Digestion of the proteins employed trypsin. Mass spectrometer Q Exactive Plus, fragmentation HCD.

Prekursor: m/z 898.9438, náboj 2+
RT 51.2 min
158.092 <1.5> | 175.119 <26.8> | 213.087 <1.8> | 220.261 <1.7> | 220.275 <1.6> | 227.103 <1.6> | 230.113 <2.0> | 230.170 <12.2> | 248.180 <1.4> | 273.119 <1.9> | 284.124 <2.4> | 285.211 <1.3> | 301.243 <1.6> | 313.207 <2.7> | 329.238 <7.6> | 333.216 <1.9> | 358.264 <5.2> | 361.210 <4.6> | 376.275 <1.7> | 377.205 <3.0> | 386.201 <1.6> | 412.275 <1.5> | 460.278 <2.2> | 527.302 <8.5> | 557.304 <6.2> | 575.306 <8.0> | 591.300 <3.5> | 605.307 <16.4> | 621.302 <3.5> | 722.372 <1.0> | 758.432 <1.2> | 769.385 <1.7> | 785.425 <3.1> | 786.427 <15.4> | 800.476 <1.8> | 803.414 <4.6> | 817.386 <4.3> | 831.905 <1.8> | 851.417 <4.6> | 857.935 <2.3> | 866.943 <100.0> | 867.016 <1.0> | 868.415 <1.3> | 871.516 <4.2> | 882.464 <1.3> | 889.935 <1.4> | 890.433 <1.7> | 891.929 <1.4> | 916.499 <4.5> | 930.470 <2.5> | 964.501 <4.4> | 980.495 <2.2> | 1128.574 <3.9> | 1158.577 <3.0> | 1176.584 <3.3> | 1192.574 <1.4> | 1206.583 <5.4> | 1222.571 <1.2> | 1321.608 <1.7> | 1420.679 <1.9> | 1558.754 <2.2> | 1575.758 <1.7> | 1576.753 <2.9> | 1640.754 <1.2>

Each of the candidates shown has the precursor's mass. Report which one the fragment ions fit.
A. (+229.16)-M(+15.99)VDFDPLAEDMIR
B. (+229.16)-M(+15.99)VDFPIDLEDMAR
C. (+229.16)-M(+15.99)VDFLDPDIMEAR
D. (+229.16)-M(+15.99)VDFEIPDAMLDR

(D)
Ion matches (b and y): 6 for A, 6 for B, 6 for C and 11 for D.

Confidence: 95%
Fragment annotation: 158.092 (y1-NH3) | 175.119 (y1) | 230.170 (whole tag) | 273.119 (y2-NH3) | 284.124 (internal PDA) | 377.205 (b1) | 386.201 (y3-NH3) | 412.275 (b2-CH4SO) | 527.302 (b3-CH4SO) | 591.300 (b3) | 605.307 (y5) | 803.414 (b5-CH4SO) | 817.386 (y7) | 866.943 (p-CH4SO^2) | 889.935 (p-H2O^2) | 890.433 (p-NH3^2) | 916.499 (b6-CH4SO) | 930.470 (y8) | 980.495 (b6) | 1128.574 (b8-CH4SO) | 1192.574 (b8) | 1206.583 (y10) | 1321.608 (y11) | 1420.679 (y12) | 1558.754 (b12-CH4SO)